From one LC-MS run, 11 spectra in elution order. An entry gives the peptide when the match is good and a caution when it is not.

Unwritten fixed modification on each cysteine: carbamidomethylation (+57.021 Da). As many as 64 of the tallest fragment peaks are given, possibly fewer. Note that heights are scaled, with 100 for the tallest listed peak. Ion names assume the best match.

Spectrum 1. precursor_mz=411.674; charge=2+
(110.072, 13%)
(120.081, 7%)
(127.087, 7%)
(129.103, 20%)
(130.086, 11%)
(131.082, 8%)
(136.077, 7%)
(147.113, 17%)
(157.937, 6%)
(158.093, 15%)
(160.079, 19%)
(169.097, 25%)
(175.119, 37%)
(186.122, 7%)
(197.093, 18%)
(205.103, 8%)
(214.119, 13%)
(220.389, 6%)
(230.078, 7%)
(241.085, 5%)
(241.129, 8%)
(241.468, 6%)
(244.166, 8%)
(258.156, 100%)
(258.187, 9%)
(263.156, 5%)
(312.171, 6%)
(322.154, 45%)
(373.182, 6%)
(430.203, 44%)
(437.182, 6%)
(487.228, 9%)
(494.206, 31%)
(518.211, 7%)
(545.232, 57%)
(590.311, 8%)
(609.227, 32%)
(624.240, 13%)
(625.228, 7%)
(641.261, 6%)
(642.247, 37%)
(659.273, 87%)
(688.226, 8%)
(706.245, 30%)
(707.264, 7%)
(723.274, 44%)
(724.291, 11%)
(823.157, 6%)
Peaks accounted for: 175.119 = y_1; 322.154 = y_2; 437.182 = y_3; 494.206 = y_4; 609.227 = y_5; 723.274 = y_6; 214.119 = b_2; 158.093 = y_1-NH3; 258.156 = y_2-CH4SO; 373.182 = y_3-CH4SO; 430.203 = y_4-CH4SO; 545.232 = y_5-CH4SO; 659.273 = y_6-CH4SO; 706.245 = y_6-NH3; 197.093 = b_2-NH3; 186.122 = a_2
Candidate: VNDGDM(+15.99)R
Estimated confidence: very strong
Other candidates: none close

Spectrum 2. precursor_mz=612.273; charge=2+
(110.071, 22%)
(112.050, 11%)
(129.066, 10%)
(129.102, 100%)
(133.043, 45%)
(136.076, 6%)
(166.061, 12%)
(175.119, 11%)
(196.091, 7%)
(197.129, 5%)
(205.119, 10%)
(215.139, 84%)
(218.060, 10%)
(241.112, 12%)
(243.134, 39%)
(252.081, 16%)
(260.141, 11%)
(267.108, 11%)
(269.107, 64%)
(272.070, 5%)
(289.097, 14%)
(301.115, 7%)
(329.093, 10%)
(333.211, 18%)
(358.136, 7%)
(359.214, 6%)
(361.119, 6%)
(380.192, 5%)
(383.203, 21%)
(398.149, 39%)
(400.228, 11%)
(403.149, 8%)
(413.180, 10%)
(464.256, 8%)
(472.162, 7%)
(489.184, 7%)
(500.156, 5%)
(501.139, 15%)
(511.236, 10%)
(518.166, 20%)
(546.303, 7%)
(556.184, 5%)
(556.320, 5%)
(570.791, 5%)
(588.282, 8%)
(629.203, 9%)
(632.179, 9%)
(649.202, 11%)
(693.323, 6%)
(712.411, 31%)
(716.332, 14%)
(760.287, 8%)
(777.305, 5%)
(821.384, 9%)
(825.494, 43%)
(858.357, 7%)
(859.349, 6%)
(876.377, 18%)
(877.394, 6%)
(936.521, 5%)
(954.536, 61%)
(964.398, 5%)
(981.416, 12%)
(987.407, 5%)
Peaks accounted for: 205.119 = y_2; 333.211 = y_3; 464.256 = y_4; 693.323 = y_6; 821.384 = y_8; 981.416 = y_9; 243.134 = b_2; 760.287 = b_7; 964.398 = y_9-NH3; 215.139 = a_2; 133.043 = imm C(cam)
Candidate: LECGANDMKVS
Estimated confidence: strong
Other candidates: none close

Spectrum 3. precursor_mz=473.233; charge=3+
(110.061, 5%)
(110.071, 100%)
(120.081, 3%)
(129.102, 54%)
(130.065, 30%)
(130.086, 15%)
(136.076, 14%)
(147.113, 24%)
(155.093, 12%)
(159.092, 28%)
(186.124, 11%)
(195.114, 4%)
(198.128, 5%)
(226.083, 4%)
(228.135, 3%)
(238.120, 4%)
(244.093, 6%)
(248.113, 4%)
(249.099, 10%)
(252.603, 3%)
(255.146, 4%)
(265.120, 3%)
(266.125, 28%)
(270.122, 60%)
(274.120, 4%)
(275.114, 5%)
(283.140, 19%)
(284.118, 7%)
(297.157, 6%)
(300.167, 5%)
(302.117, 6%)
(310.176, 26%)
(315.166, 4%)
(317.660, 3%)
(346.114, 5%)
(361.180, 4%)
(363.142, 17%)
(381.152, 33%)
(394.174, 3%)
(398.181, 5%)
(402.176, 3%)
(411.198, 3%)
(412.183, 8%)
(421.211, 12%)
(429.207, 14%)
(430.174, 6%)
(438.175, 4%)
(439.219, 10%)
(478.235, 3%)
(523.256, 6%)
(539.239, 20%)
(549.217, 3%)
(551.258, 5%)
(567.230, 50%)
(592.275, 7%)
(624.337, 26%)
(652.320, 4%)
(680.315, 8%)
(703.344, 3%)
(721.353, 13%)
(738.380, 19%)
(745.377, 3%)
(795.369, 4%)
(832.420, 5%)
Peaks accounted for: 147.113 = y_1; 310.176 = y_2; 439.219 = y_3; 624.337 = y_5; 738.380 = y_6; 266.125 = b_2; 381.152 = b_3; 567.230 = b_4; 284.118 = b_4++; 680.315 = b_5; 129.102 = y_1-H2O; 130.086 = y_1-NH3; 421.211 = y_3-H2O; 721.353 = y_6-NH3; 361.180 = y_6-NH3++; 248.113 = b_2-H2O; 249.099 = b_2-NH3; 363.142 = b_3-H2O; 549.217 = b_4-H2O; 275.114 = b_4-H2O++; 539.239 = a_4; 652.320 = a_5; 186.124 = internal-GK; 228.135 = internal-LN; 244.093 = internal-QD; 297.157 = internal-GKE-H2O; 300.167 = internal-NGK; 315.166 = internal-GKE; 429.207 = internal-NGKE; 430.174 = internal-QDW; 110.071 = imm H; 136.076 = imm Y; 159.092 = imm W
Candidate: HQDWLNGKEYK
Estimated confidence: very strong
Other candidates: none close

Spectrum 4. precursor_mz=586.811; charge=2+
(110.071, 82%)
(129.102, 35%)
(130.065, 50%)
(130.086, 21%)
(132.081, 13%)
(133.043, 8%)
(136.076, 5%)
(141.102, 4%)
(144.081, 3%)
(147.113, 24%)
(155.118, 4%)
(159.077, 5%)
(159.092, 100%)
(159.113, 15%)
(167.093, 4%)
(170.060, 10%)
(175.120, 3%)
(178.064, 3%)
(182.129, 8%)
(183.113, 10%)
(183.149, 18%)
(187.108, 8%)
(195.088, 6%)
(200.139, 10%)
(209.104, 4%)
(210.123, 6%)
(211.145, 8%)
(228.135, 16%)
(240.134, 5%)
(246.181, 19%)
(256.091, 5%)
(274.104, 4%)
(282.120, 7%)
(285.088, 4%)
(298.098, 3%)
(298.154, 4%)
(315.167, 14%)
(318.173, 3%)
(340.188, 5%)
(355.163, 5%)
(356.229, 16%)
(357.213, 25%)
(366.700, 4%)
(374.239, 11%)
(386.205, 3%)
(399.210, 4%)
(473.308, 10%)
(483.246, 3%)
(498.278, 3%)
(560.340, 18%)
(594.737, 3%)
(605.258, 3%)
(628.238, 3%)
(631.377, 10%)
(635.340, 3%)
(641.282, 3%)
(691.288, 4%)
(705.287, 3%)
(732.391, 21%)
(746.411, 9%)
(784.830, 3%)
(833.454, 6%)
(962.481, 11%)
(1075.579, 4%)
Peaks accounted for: 175.120 = y_1; 399.210 = y_3; 498.278 = y_4; 635.340 = y_5; 318.173 = y_5++; 732.391 = y_6; 366.700 = y_6++; 962.481 = y_8; 1075.579 = y_9; 211.145 = b_2; 340.188 = b_3; 183.149 = a_2; 110.071 = imm H
Candidate: PLETPHVHSR
Estimated confidence: strong
Other candidates: none close

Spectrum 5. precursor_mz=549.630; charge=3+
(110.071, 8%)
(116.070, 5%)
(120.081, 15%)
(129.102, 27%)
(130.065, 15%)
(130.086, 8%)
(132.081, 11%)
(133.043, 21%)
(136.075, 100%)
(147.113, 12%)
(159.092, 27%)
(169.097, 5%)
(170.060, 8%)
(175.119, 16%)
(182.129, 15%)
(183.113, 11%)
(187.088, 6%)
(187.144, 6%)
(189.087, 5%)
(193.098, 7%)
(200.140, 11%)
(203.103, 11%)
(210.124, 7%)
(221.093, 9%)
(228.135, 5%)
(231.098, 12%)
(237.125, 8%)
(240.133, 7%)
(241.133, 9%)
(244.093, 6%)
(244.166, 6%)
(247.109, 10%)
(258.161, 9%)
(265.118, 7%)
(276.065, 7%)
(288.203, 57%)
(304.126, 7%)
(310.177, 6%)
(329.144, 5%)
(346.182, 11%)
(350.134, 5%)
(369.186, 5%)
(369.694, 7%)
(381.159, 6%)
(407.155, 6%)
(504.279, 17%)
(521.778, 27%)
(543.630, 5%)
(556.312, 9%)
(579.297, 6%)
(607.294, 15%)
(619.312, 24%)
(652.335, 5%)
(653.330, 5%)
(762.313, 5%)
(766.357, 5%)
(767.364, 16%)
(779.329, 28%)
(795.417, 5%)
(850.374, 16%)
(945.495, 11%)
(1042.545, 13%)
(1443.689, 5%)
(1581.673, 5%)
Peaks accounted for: 147.113 = y_1; 945.495 = y_8; 1042.545 = y_9; 228.135 = b_2; 521.778 = b_9++; 579.297 = b_10++; 129.102 = y_1-H2O; 130.086 = y_1-NH3; 116.070 = y_2-NH3++; 210.124 = b_2-H2O; 200.140 = a_2; 543.630 = prec-H2O+++; 136.075 = imm Y
Candidate: QVYTLPPSRDELTK
Estimated confidence: strong
Other candidates: none close

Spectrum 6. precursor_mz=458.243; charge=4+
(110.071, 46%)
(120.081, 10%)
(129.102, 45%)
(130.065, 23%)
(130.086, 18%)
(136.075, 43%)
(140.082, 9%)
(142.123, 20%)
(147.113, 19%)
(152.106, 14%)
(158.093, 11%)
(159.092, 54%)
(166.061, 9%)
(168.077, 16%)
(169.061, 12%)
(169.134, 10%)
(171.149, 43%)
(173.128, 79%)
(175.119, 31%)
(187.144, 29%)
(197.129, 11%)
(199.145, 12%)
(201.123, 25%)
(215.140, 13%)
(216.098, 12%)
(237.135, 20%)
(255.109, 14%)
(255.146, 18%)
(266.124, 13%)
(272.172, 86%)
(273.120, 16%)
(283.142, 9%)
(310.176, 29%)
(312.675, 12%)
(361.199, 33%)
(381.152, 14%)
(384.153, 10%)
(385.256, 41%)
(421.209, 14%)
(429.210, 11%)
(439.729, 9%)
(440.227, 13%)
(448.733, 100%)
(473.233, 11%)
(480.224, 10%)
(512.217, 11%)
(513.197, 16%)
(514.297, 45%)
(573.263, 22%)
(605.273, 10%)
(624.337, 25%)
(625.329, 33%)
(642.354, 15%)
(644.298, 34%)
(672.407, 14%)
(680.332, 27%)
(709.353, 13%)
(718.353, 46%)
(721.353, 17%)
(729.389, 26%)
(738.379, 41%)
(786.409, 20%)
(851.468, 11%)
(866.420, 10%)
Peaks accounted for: 147.113 = y_1; 310.176 = y_2; 624.337 = y_5; 312.675 = y_5++; 738.379 = y_6; 851.468 = y_7; 709.353 = y_11++; 473.233 = y_11+++; 215.140 = b_2; 129.102 = y_1-H2O; 130.086 = y_1-NH3; 421.209 = y_3-H2O; 721.353 = y_6-NH3; 197.129 = b_2-H2O; 187.144 = a_2; 381.152 = internal-HQD; 429.210 = internal-NGKE; 480.224 = internal-VHQD; 110.071 = imm H; 136.075 = imm Y; 159.092 = imm W
Candidate: LTVVHQDWLNGKEYK
Estimated confidence: very strong
Other candidates: none close

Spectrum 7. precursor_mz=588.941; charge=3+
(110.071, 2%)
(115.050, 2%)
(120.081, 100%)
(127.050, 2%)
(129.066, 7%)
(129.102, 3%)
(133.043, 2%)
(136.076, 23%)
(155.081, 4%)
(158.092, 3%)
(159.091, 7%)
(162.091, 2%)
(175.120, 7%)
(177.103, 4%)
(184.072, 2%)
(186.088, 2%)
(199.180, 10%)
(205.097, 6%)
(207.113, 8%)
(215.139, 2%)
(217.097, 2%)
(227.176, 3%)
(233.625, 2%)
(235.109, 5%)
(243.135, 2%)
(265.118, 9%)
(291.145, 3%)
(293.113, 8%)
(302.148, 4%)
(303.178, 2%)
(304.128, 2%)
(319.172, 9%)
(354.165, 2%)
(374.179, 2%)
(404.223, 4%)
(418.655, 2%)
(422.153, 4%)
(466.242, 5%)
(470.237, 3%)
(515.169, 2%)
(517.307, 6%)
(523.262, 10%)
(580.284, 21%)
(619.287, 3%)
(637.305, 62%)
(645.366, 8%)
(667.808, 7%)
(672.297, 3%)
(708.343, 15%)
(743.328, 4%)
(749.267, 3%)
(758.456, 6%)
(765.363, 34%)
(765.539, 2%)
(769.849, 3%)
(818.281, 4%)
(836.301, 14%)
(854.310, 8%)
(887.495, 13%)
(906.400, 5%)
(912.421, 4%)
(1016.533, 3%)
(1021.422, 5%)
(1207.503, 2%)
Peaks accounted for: 470.237 = y_4; 672.297 = y_6; 743.328 = y_7; 906.400 = y_8; 1021.422 = y_9; 1207.503 = y_10; 227.176 = b_2; 129.102 = y_1-H2O; 199.180 = a_2; 110.071 = imm H; 136.076 = imm Y; 159.091 = imm W
Candidate: IIETTWDYASDHGEK
Estimated confidence: strong
Other candidates: none close

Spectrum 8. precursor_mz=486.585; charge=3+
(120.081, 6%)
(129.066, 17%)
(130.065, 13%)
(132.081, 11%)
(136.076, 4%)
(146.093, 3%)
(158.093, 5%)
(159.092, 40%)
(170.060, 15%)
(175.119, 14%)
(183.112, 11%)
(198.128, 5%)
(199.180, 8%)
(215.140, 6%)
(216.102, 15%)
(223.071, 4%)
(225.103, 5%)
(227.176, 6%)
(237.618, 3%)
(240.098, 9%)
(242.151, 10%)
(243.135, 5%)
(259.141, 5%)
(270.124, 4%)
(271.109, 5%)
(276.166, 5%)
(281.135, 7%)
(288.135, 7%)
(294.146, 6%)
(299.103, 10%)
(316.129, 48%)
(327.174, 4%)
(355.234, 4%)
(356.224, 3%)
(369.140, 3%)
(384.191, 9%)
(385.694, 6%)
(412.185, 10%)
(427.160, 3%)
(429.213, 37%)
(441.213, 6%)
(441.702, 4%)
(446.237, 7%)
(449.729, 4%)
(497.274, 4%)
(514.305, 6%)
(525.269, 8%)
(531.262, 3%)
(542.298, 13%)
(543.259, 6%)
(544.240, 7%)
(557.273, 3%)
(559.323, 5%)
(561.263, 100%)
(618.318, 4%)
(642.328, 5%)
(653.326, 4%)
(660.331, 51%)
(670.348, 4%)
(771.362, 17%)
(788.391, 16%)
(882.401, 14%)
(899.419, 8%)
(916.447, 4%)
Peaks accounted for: 175.119 = y_1; 276.166 = y_2; 446.237 = y_4; 561.263 = y_5; 281.135 = y_5++; 660.331 = y_6; 788.391 = y_7; 916.447 = y_8; 316.129 = b_2; 429.213 = b_3; 542.298 = b_4; 158.093 = y_1-NH3; 259.141 = y_2-NH3; 327.174 = y_3-H2O; 544.240 = y_5-NH3; 771.362 = y_7-NH3; 385.694 = y_7-H2O++; 899.419 = y_8-NH3; 653.326 = b_5-NH3; 288.135 = a_2; 514.305 = a_4; 199.180 = internal-LL-CO; 215.140 = internal-EL-CO; 227.176 = internal-LL; 242.151 = internal-LQ; 243.135 = internal-EL; 355.234 = internal-LLQ; 159.092 = imm W
Candidate: WELLQQVDTS(-18.01)TR
Estimated confidence: weak
Other candidates: WELLQQVDT(-18.01)STR (very weak)

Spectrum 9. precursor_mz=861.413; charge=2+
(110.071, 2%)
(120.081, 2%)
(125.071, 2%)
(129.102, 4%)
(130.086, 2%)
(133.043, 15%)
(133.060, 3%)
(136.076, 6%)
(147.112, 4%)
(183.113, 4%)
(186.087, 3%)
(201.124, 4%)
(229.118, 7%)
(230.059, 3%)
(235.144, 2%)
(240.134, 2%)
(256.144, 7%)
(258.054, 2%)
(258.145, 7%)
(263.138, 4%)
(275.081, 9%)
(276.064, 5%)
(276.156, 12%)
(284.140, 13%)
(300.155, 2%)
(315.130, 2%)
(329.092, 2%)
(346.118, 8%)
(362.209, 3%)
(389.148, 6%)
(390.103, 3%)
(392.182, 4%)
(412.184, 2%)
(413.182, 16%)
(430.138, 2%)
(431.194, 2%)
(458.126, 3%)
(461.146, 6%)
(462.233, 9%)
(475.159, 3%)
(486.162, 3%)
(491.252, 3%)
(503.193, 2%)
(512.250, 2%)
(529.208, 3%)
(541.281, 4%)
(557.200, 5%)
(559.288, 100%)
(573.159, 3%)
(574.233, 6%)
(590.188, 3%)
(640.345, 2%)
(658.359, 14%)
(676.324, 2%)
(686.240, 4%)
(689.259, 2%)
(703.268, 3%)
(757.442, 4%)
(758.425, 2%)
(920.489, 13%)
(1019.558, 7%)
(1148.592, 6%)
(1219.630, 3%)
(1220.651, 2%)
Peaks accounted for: 147.112 = y_1; 276.156 = y_2; 462.233 = y_3; 559.288 = y_4; 658.359 = y_5; 920.489 = y_7; 1019.558 = y_8; 1148.592 = y_9; 1219.630 = y_10; 229.118 = b_2; 389.148 = b_3; 503.193 = b_4; 574.233 = b_5; 703.268 = b_6; 129.102 = y_1-H2O; 130.086 = y_1-NH3; 258.145 = y_2-H2O; 541.281 = y_4-H2O; 640.345 = y_5-H2O; 486.162 = b_4-NH3; 557.200 = b_5-NH3; 686.240 = b_6-NH3; 201.124 = a_2; 186.087 = internal-NA; 235.144 = internal-VY-CO; 256.144 = internal-PW-CO; 263.138 = internal-VY; 275.081 = internal-CN; 276.064 = internal-DC; 284.140 = internal-PW; 300.155 = internal-AEV; 315.130 = internal-NAE; 346.118 = internal-CNA; 362.209 = internal-VYV; 392.182 = internal-EVY; 413.182 = internal-PWE; 461.146 = internal-DCNA; 475.159 = internal-CNAE; 491.252 = internal-EVYV; 512.250 = internal-VPWE; 133.043 = imm C(cam); 136.076 = imm Y
Candidate: LDCNAEVYVVPWEK
Estimated confidence: very strong
Other candidates: none close

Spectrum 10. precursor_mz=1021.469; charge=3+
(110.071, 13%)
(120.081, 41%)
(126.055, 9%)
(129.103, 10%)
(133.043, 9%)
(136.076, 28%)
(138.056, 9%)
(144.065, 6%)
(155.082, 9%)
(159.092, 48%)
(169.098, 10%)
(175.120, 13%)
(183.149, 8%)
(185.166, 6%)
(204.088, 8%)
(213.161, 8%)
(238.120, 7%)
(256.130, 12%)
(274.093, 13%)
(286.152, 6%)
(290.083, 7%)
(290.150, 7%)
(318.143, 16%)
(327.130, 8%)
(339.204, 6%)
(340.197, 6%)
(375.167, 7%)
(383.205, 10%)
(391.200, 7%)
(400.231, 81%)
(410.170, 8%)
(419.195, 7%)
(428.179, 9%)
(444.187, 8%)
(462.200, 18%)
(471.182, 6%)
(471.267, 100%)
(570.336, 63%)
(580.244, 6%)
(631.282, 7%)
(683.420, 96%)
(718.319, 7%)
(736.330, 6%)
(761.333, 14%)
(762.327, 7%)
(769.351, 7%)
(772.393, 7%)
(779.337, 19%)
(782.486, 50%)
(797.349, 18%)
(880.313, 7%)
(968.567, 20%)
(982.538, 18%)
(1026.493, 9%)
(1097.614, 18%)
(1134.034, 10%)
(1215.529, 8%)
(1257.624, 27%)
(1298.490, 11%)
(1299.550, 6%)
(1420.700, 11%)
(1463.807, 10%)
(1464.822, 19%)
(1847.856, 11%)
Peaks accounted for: 175.120 = y_1; 400.231 = y_4; 471.267 = y_5; 570.336 = y_6; 683.420 = y_7; 782.486 = y_8; 968.567 = y_9; 1097.614 = y_10; 1257.624 = y_11; 1420.700 = y_12; 1847.856 = y_16; 797.349 = b_8; 1215.529 = b_12; 286.152 = y_3-NH3; 383.205 = y_4-NH3; 375.167 = b_4-H2O; 462.200 = b_5-H2O; 779.337 = b_8-H2O; 769.351 = a_8; 155.082 = internal-PG; 169.098 = internal-AP; 185.166 = internal-VL-CO; 213.161 = internal-VL; 238.120 = internal-PGT-H2O; 256.130 = internal-PGT; 290.083 = internal-CE; 318.143 = internal-PGY; 327.130 = internal-PNN(+0.98); 339.204 = internal-VAPA; 419.195 = internal-YPGT; 428.179 = internal-PNN(+0.98)T; 120.081 = imm F; 133.043 = imm C(cam); 136.076 = imm Y; 159.092 = imm W
Candidate: GSFTSPGYPGTYPNN(+0.98)TYCEWVLVAPAGR
Estimated confidence: weak
Other candidates: GSFTSPGYPGTYPN(+0.98)NTYCEWVLVAPAGR (weak)

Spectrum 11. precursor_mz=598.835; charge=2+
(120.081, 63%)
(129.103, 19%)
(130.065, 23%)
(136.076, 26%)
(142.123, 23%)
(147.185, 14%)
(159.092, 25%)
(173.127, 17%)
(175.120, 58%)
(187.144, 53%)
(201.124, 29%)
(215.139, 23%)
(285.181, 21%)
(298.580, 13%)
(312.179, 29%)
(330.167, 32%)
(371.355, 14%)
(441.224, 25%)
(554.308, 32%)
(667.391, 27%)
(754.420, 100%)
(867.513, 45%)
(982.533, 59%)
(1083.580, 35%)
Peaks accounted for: 175.120 = y_1; 312.179 = y_2; 441.224 = y_3; 554.308 = y_4; 667.391 = y_5; 754.420 = y_6; 867.513 = y_7; 982.533 = y_8; 1083.580 = y_9; 215.139 = b_2; 330.167 = b_3; 187.144 = a_2; 173.127 = internal-IS-CO; 201.124 = internal-IS
Candidate: ITDISLLEHR
Estimated confidence: very strong
Other candidates: none close

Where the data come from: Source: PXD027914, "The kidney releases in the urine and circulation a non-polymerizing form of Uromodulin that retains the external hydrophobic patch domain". The sample material stems from Homo sapiens. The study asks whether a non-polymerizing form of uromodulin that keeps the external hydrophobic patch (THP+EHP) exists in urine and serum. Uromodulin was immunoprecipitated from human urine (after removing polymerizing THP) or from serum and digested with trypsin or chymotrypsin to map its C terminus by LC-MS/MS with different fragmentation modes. Sample conditions: material: urine; method: Orbitrap Exploris 480, FAIMS 3 compensation voltages, 180 min gradient. Proteins were subjected to digestion with trypsin. Note that fragmentation was by HCD.